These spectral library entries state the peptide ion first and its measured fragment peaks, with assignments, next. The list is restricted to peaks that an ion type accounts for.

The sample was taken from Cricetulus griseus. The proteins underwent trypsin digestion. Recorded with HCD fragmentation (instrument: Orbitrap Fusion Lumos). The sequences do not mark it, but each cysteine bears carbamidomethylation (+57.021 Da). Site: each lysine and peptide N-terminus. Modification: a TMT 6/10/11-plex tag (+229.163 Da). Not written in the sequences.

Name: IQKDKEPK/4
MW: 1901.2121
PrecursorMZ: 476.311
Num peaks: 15
230.170 100 intact tag
315.260 13 a1
343.255 12 b1
376.277 23 y1
414.789 3 b3²⁺
471.313 6 b2
472.303 24 b4²⁺
473.329 46 y2
480.319 22 y4²⁺
520.664 7 y7³⁺
520.998 9 y7³⁺ M+1
537.833 4 y5²⁺
584.361 3 y3-H2O
602.372 4 y3
943.600 3 b4
Confidence: high

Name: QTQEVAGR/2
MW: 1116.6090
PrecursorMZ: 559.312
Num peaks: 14
158.092 34 y1-NH3
175.119 66 y1
215.114 29 y2-NH3
230.170 100 intact tag
286.151 18 y3-NH3
303.178 12 y3
330.234 25 a1
358.229 44 b1
402.246 46 y4
459.276 17 b2
587.336 30 b3
716.378 68 b4
760.395 29 y7
815.446 29 b5
Confidence: high

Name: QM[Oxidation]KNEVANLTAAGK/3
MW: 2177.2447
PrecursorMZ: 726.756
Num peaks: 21
230.171 100 intact tag
330.235 11 a1
358.230 13 b1
376.277 63 y1
433.298 39 y2
504.336 36 y3
553.308 20 b5²⁺
575.372 41 y4
602.842 11 b6²⁺
638.362 8 b7²⁺
676.420 51 y5
695.383 28 b8²⁺
705.423 48 precursor-CH4SO³⁺
742.922 6 b9-H2O²⁺
751.925 5 b9²⁺
789.504 11 y6
802.450 5 b10²⁺
903.547 17 y7
974.583 18 y8
1041.606 7 b5-CH4SO
1073.653 7 y9
Confidence: high

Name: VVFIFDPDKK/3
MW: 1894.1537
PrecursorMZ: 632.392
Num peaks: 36
120.081 4 imm. F
219.149 2 internal-VF-CO
230.170 54 intact tag
233.165 3 internal-FI-CO
247.144 5 internal-VF
261.160 2 internal-FI
301.244 19 a1
329.239 34 b1
360.228 1 internal-VFI
367.271 34 y2²⁺
376.276 9 y1
400.312 5 a2
424.783 2 y3²⁺
428.307 30 b2
473.310 100 y4²⁺
530.824 2 y5²⁺
547.381 5 a3
570.345 2 internal-PDK
575.375 32 b3
604.359 3 y6²⁺
604.860 3 y6²⁺ M+1
660.465 4 a4
660.900 3 y7²⁺
688.459 17 b4
733.534 8 y2
734.434 5 y8²⁺
783.968 4 y9²⁺
807.534 1 a5
835.528 5 b5
848.561 1 y3
945.613 16 y4
950.555 32 b6
1060.640 3 y5
1162.634 4 b8
1207.707 4 y6
1320.787 1 y7
Confidence: high